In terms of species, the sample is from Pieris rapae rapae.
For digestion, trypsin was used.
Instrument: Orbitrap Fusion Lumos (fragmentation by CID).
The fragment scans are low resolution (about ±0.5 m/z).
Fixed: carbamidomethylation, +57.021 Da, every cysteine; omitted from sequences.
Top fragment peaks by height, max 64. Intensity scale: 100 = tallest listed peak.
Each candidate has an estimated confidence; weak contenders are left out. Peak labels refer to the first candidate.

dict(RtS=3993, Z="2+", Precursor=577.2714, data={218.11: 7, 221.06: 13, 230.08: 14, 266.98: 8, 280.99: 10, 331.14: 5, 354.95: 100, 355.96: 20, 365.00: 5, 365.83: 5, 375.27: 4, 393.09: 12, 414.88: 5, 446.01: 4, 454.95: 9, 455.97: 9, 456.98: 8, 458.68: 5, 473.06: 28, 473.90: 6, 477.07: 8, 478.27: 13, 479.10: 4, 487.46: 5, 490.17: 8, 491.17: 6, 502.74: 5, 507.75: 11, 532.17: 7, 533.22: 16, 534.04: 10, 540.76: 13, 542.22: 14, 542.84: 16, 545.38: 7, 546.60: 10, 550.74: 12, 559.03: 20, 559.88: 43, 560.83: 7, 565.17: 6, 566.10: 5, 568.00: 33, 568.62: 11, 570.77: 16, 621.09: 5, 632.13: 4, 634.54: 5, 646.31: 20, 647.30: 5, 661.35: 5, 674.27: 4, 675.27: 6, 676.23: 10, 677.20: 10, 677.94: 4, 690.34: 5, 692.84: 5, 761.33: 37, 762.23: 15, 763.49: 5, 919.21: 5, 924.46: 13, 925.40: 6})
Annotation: 218.11 [y2+], 331.14 [y3+], 533.22 [y5+], 646.31 [y6+], 761.33 [y7+], 924.46 [y8+], 230.08 [b2+], 393.09 [b3+], 621.09 [b5+], 490.17 [b4-H2O+], 365.00 [a3+], 568.00 [precursor-H2O++], 647.30 [y6+ isotope], 762.23 [y7+ isotope], 925.40 [y8+ isotope]
Proposed peptide: NDYDLSDIAK
Confidence in the match: 99%
Also possible: none found
Elemental formula: C49H76N12O20
Theoretical neutral mass: 1152.5299 Da
Precursor mass error: -1.4 ppm
Intensity explained: 27%
Bonds covered: 6 of 9
Precursor neutral mass: 1152.528 Da
Stretches of unproven order: N1-D2, S6-D7, A9-K10